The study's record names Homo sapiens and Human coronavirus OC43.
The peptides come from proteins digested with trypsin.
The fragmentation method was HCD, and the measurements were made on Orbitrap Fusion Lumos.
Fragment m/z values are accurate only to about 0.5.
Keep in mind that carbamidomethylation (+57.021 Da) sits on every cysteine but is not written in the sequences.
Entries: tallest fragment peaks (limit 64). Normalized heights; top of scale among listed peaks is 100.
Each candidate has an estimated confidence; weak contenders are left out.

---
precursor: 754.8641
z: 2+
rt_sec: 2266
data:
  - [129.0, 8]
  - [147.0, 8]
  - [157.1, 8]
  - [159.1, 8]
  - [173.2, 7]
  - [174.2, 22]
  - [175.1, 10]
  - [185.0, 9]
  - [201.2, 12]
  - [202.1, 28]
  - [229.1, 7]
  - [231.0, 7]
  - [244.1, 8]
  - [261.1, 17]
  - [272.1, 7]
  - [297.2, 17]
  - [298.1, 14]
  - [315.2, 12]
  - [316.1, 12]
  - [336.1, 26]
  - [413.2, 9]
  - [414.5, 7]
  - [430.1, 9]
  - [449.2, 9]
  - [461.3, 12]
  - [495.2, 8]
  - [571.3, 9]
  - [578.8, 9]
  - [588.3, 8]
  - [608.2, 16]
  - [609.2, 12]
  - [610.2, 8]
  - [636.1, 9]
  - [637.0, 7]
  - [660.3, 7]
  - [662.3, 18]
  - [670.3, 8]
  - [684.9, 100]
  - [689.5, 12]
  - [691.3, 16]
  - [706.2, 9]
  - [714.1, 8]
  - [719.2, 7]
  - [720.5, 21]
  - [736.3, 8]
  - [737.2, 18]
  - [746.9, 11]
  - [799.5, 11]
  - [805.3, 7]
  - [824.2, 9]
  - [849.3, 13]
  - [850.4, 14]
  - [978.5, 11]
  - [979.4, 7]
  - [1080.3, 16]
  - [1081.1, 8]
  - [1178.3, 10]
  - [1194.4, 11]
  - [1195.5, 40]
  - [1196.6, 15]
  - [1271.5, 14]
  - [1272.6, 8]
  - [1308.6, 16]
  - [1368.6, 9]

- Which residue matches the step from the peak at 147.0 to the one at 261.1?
  The residue mass of asparagine (N) is 114.0, which matches the gap of 114.1.

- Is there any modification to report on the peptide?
  No, none.

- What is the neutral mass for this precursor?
  Neutral mass: 1507.714 Da; formula: (m/z − 1.00728) × 2.

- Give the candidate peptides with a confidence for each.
  NSLDTELQFAENK, probability 99%

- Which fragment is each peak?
  - 147.0: y1
- 261.1: y2
- 461.3: y4
- 608.2: y5
- 736.3: y6
- 849.3: y7
- 978.5: y8
- 1194.4: y10
- 202.1: b2
- 315.2: b3
- 430.1: b4
- 660.3: b6
- 129.0: y1-H2O
- 244.1: y2-NH3
- 719.2: y6-NH3
- 185.0: b2-NH3
- 297.2: b3-H2O
- 413.2: b4-NH3
- 174.2: a2
- 979.4: y8+i

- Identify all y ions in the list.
  y1, y2, y4, y5, y6, y7, y8 and y10.

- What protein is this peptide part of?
  Serine/threonine-protein kinase LMTK2 (LMTK2, Q8IWU2, Homo sapiens), residues 765 to 777.

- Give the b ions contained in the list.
  b2, b3, b4 and b6.

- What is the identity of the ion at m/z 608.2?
  The m/z 608.2 peak is y5, meaning the last 5 residues (FAENK), charge 1+.